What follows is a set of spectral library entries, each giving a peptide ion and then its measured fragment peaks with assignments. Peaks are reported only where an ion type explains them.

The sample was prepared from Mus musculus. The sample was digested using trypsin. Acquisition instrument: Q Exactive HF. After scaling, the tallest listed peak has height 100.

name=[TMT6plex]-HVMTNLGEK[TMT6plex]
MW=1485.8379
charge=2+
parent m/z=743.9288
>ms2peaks
110.072	4.3 [H immonium]
230.170	100.0 [tag ion]
339.234	17.2 [a_1]
367.230	50.1 [b_1]
376.276	22.9 [y_1]
438.303	6.2 [a_2]
466.298	25.3 [b_2]
505.318	5.4 [y_2]
562.341	17.1 [y_3]
569.343	2.4 [a_3]
597.339	10.7 [b_3]
675.425	8.6 [y_4]
680.375	2.2 [b_4-H2O]
698.387	4.6 [b_4]
772.445	1.7 [y_5-NH3]
784.435	2.0 [a_5]
789.468	7.4 [y_5]
794.420	1.6 [b_5-H2O]
812.431	11.8 [b_5]
890.516	10.6 [y_6]
897.518	2.6 [a_6]
925.516	3.2 [b_6]
982.539	2.4 [b_7]
1021.557	12.4 [y_7]
1111.580	2.9 [b_8]
1120.626	8.2 [y_8]
//
Conf.: 99%

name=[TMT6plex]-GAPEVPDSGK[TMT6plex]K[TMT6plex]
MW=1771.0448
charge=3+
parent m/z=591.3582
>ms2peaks
199.109	14.7 [internal PE-CO]
227.103	45.4 [internal PE]
230.171	100.0 [tag ion]
259.198	5.7 [a_1]
287.192	45.4 [b_1]
298.141	11.2 [internal APE]
326.172	15.2 [internal PEV]
330.235	59.9 [a_2]
358.229	65.6 [b_2]
376.277	29.9 [y_1]
439.298	55.6 [y_4++]
545.338	28.7 [y_6++]
556.331	32.1 [a_4]
584.326	93.0 [b_4]
594.873	3.7 [y_7++]
655.398	21.2 [a_5]
683.395	26.6 [b_5]
707.917	16.9 [y_9++]
714.404	4.7 [internal PDSGK[TMT6plex]]
790.563	4.1 [y_3]
877.589	15.8 [y_4]
895.474	12.1 [b_7]
992.616	5.5 [y_5]
1089.670	48.7 [y_6]
//
Conf.: 99%

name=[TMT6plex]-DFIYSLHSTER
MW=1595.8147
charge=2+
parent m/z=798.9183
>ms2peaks
110.072	81.5 [H immonium]
112.088	5.7 [R-NH3 immonium]
120.081	9.7 [F immonium]
136.076	10.6 [Y immonium]
158.093	6.6 [y_1-NH3]
175.119	41.4 [y_1]
207.088	6.3 [internal HS-H2O]
225.099	11.7 [internal HS]
230.171	100.0 [tag ion]
251.151	5.9 [internal LH]
338.182	6.9 [internal SLH]
345.198	52.9 [b_1]
405.210	5.0 [y_3]
464.272	24.0 [a_2]
492.269	36.7 [b_2]
577.356	10.0 [a_3]
605.350	27.4 [b_3]
612.274	8.0 [y_5-NH3]
629.301	7.1 [y_5]
740.420	5.9 [a_4]
768.414	18.6 [b_4]
827.452	4.6 [a_5]
829.419	6.7 [y_7]
837.436	18.3 [b_5-H2O]
855.448	32.5 [b_5]
940.541	5.6 [a_6]
950.520	10.9 [b_6-H2O]
968.532	12.2 [b_6]
992.482	11.4 [y_8]
1105.565	6.3 [y_9]
1252.633	14.8 [y_10]
//
Conf.: 99%

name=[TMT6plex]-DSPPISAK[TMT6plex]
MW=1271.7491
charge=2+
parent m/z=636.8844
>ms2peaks
157.097	4.7 [internal SP-CO]
183.149	5.3 [internal PI-CO]
185.092	3.8 [internal SP]
211.144	3.4 [internal PI]
230.171	100.0 [tag ion]
308.198	4.4 [internal PPI]
345.197	46.6 [b_1]
376.276	35.9 [y_1]
395.229	4.6 [internal SPPI]
404.235	29.8 [a_2]
414.219	4.3 [b_2-H2O]
421.271	5.9 [y_6++]
432.230	32.4 [b_2]
447.314	16.0 [y_2]
511.272	3.6 [b_3-H2O]
529.283	6.9 [b_3]
534.346	35.7 [y_3]
647.431	7.3 [y_4]
711.425	10.2 [a_5]
739.421	7.7 [b_5]
744.484	25.9 [y_5]
808.442	4.3 [b_6-H2O]
826.452	6.3 [b_6]
841.536	29.4 [y_6]
897.490	3.7 [b_7]
928.568	12.2 [y_7]
//
Conf.: 99%